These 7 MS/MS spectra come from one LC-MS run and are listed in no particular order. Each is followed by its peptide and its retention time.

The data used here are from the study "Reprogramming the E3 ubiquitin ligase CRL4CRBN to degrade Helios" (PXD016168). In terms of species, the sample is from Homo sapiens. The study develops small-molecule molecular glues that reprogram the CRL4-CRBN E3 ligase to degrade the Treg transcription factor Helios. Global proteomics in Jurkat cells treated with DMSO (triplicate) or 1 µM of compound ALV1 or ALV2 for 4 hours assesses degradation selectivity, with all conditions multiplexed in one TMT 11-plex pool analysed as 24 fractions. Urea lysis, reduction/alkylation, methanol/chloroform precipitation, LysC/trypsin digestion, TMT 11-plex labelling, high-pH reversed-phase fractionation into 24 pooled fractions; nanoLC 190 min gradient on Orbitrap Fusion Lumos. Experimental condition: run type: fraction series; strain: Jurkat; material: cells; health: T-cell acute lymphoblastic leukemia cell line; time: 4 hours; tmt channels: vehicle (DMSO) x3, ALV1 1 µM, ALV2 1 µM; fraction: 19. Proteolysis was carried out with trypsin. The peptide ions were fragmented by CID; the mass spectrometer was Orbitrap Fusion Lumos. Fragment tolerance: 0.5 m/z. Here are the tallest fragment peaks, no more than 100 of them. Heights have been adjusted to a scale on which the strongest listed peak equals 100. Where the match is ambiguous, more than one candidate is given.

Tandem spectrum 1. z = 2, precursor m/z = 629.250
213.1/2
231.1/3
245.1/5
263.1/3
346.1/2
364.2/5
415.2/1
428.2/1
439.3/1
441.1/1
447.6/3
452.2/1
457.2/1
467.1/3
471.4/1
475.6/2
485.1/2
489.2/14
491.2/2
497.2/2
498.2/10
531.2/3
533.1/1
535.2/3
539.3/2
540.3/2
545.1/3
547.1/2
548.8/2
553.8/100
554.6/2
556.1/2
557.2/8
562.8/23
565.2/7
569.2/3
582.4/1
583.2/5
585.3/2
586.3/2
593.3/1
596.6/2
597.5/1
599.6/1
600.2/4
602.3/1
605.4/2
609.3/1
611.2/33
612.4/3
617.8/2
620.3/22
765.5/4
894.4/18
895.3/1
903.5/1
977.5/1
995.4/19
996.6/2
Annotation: 245.1 (y2-18), 263.1 (y2), 364.2 (y3), 491.2 (b2), 620.3 (p-18^2), 765.5 (b4), 894.4 (b5), 895.3 (b5 isotope), 995.4 (b6), 996.6 (b6 isotope)
Candidates:
- (tmt)-TC(cam)NC(cam)ETED, 0.98
Elution time: 10.0 minutes

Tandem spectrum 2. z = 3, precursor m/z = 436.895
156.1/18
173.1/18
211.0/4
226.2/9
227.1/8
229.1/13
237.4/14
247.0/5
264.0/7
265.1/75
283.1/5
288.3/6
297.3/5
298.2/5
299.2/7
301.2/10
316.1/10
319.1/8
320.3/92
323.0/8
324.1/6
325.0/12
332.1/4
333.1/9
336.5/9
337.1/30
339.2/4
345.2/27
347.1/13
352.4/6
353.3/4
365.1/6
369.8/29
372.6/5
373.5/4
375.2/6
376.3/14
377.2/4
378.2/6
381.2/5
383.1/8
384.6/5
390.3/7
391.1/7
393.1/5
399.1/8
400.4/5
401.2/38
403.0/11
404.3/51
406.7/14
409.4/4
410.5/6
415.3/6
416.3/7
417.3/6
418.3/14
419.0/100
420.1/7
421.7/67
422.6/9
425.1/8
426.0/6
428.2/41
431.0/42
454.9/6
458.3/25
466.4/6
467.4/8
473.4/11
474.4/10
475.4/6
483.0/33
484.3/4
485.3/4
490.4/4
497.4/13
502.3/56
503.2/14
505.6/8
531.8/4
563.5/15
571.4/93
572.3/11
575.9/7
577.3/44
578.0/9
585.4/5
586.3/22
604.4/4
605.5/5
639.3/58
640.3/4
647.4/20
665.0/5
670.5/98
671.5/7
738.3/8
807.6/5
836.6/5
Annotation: 156.1 (y1), 316.1 (y2), 320.3 (y4^2), 345.2 (b1), 369.8 (y5^2), 404.3 (b5^2), 431.0 (p-18^3), 458.3 (b2), 483.0 (y7^2), 497.4 (b6^2), 502.3 (y3), 503.2 (y3 isotope), 571.4 (b3), 572.3 (b3 isotope), 577.3 (b7^2), 639.3 (y4), 640.3 (y4 isotope), 670.5 (b4), 671.5 (b4 isotope), 738.3 (y5), 807.6 (b5)
Candidates:
- (tmt)-DLLVHWC(cam)H, 0.99
Elution time: 90.6 minutes

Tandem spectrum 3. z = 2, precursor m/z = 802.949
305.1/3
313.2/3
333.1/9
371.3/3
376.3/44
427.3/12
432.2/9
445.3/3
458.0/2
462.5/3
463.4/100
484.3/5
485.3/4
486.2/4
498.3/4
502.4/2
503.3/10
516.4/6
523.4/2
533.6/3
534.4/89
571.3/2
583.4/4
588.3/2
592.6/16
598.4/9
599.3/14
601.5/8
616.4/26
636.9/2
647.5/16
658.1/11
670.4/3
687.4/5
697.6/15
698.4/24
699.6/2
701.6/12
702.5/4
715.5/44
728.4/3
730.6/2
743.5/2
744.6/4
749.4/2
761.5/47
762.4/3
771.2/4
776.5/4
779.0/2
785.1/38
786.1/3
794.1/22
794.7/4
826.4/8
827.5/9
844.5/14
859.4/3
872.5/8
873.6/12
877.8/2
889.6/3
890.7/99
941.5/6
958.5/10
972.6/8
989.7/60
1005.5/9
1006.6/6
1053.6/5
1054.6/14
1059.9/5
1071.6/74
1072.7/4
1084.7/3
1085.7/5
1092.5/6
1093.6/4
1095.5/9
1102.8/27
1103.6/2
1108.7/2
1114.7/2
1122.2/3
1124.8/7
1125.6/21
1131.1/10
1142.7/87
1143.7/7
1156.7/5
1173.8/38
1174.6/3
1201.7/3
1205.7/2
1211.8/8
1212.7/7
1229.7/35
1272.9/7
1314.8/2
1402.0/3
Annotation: 333.1 (b3), 376.3 (y1), 432.2 (b4), 463.4 (y2), 503.3 (b5), 516.4 (y3-18), 534.4 (y3), 598.4 (b6-18), 599.3 (b6-17), 616.4 (b6), 647.5 (y4), 687.4 (a7), 698.4 (b7-17), 699.6 (b7-17 isotope), 715.5 (b7), 743.5 (y5-18), 744.6 (y5-17), 761.5 (y5), 762.4 (y5 isotope), 794.1 (p-18^2), 826.4 (b8-18), 827.5 (b8-17), 844.5 (b8), 872.5 (y6-18), 873.6 (y6-17), 890.7 (y6), 941.5 (b9-17), 958.5 (b9), 972.6 (y7-17), 989.7 (y7), 1053.6 (b10-18), 1054.6 (b10-17), 1071.6 (b10), 1072.7 (b10 isotope), 1084.7 (y8-18), 1085.7 (y8-17), 1102.8 (y8), 1103.6 (y8 isotope), 1125.6 (b11-17), 1142.7 (b11), 1143.7 (b11 isotope), 1156.7 (y9-17), 1173.8 (y9), 1201.7 (a12), 1211.8 (b12-18), 1229.7 (b12), 1272.9 (y10)
Candidates:
- NSMVALVENLASK(tmt), 0.99
Elution time: 187.6 minutes

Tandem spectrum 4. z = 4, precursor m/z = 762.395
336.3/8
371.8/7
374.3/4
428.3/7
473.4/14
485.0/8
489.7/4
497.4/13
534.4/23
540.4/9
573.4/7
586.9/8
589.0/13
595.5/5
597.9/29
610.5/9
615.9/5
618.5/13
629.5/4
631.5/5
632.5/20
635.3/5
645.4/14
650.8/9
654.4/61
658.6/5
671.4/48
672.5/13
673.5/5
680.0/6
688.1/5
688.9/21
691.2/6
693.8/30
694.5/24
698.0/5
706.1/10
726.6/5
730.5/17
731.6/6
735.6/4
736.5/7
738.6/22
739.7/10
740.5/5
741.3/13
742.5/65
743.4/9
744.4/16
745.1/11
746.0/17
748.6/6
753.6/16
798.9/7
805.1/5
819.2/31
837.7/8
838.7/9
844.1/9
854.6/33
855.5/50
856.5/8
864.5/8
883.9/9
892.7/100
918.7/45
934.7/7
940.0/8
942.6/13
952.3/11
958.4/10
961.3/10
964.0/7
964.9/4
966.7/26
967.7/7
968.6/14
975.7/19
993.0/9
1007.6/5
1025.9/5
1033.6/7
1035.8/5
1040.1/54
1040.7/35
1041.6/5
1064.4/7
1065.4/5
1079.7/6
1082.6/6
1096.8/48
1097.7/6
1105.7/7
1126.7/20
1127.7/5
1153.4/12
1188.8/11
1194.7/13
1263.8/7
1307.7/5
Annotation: 336.3 (y5^2), 371.8 (y6^2), 374.3 (y3), 428.3 (y7^2), 497.4 (b3), 534.4 (y4), 610.5 (b4), 632.5 (b9^2), 671.4 (y5), 672.5 (y5 isotope), 694.5 (y17^3), 706.1 (y12^2), 738.6 (b5), 739.7 (b5 isotope), 742.5 (y6), 743.4 (y6 isotope), 753.6 (y13-18^2 or b11-18^2), 819.2 (b12^2), 837.7 (b6), 844.1 (y14^2), 854.6 (b13^2), 855.5 (y7), 856.5 (y7 isotope), 892.7 (y15^2), 918.7 (b14^2), 961.3 (y16^2), 966.7 (b7 or b15-18^2), 968.6 (y8), 975.7 (b15^2), 1040.1 (b16^2), 1079.7 (y9-18), 1096.8 (b17^2), 1105.7 (y18^2), 1126.7 (b8), 1127.7 (b8 isotope), 1153.4 (b18^2), 1188.8 (b19^2), 1194.7 (y10-17), 1263.8 (b9)
Candidates:
- (tmt)-PAVLQVEC(cam)HPYLAQNELIAHC(cam)QAR, 0.99
Elution time: 121.7 minutes

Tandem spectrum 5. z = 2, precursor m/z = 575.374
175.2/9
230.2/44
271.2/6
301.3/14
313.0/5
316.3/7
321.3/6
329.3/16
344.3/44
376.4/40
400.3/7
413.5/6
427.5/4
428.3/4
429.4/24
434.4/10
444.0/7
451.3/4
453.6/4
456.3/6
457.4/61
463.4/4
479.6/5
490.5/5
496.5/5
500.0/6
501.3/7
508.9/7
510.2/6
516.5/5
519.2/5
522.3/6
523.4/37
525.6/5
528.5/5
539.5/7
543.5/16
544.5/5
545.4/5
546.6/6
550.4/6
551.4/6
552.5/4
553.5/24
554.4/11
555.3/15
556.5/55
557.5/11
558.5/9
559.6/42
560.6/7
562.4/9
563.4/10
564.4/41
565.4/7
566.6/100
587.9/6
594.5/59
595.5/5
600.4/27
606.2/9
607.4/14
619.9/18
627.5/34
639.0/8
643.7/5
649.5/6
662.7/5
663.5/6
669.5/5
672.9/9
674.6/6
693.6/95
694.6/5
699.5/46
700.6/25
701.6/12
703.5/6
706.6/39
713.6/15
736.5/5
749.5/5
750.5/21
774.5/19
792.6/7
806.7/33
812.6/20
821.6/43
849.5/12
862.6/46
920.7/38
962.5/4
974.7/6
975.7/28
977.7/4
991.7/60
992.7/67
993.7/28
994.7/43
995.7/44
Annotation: 301.3 (a1), 329.3 (b1), 376.4 (y1), 400.3 (b2), 429.4 (a3), 457.4 (b3), 523.4 (y2), 528.5 (a4), 556.5 (b4), 557.5 (b4 isotope), 566.6 (p-18^2), 594.5 (y3), 595.5 (y3 isotope), 627.5 (b5), 693.6 (y4), 694.6 (y4 isotope), 750.5 (y5), 774.5 (b6), 821.6 (y6)
Candidates:
- (tmt)-VAGVAFK(tmt), 0.99
Elution time: 97.6 minutes

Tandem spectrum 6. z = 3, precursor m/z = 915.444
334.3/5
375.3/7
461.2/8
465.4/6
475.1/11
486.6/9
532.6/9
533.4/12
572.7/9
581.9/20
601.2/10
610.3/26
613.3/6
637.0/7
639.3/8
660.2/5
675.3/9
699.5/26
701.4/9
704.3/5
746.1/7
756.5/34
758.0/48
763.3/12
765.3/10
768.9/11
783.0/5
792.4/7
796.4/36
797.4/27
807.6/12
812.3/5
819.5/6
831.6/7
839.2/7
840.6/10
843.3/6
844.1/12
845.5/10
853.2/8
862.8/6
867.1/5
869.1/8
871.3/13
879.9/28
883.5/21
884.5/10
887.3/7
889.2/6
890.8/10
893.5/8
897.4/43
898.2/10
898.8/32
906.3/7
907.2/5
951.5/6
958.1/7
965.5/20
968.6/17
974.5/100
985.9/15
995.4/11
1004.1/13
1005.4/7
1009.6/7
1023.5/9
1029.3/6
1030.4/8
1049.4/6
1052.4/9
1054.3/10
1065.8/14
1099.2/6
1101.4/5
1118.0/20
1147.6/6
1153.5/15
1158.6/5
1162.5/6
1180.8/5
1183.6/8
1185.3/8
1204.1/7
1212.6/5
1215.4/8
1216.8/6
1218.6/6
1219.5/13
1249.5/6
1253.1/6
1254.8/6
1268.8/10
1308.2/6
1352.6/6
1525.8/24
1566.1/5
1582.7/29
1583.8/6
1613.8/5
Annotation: 533.4 (y8^2), 581.9 (y9^2), 610.3 (y10^2), 639.3 (b6), 699.5 (y4), 756.5 (y5), 763.3 (b15^2), 796.4 (y13^2), 840.6 (b17^2), 871.3 (y6), 897.4 (y15^2), 965.5 (y17-18^2), 968.6 (y7), 974.5 (y17^2), 985.9 (b20-18^2), 995.4 (b20^2), 1023.5 (b21^2), 1052.4 (b11), 1065.8 (y8), 1118.0 (y20^2), 1153.5 (b12 or y21^2), 1185.3 (b24^2), 1204.1 (y22^2), 1219.5 (y10), 1254.8 (y23^2), 1268.8 (b13), 1525.8 (b15), 1582.7 (b16), 1583.8 (b16 isotope)
Candidates:
- HVTTAEGTPGTTDQEGPPPDGPPEK(tmt), 0.99
Elution time: 31.5 minutes

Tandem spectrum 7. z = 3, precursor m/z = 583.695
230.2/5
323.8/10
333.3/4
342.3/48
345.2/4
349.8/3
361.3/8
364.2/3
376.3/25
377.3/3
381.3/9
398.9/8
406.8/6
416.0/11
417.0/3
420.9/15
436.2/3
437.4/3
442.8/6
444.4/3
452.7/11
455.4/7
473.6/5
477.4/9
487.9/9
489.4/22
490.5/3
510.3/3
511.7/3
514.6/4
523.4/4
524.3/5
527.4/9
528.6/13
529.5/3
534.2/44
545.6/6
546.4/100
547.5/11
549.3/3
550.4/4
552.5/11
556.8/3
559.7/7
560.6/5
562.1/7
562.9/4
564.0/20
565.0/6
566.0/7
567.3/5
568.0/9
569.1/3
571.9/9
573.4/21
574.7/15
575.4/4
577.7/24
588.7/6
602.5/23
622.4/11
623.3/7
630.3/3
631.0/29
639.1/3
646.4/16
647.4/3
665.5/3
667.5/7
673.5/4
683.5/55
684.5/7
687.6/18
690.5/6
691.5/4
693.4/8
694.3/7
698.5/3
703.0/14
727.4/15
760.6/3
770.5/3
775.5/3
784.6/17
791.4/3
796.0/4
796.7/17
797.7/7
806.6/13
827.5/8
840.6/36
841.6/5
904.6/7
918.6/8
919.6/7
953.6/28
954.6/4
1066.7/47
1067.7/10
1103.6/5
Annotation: 345.2 (b1), 376.3 (y1), 377.3 (y1 isotope), 398.9 (y5^2), 420.9 (b6^2), 444.4 (b2), 455.4 (y6^2), 477.4 (b7^2), 489.4 (y2), 490.5 (y2 isotope), 534.2 (b8^2), 546.4 (y3), 547.5 (y3 isotope), 573.4 (b3), 577.7 (p-18^3), 602.5 (b9^2), 631.0 (b10^2), 665.5 (y4-18), 683.5 (y4), 684.5 (y4 isotope), 687.6 (b11^2), 703.0 (y11^2), 727.4 (b5), 796.7 (y5), 797.7 (y5 isotope), 840.6 (b6), 841.6 (b6 isotope), 953.6 (b7), 954.6 (b7 isotope), 1066.7 (b8), 1067.7 (b8 isotope)
Candidates:
- (tmt)-DVEPGILLHGLK(tmt), 0.99
Elution time: 151.0 minutes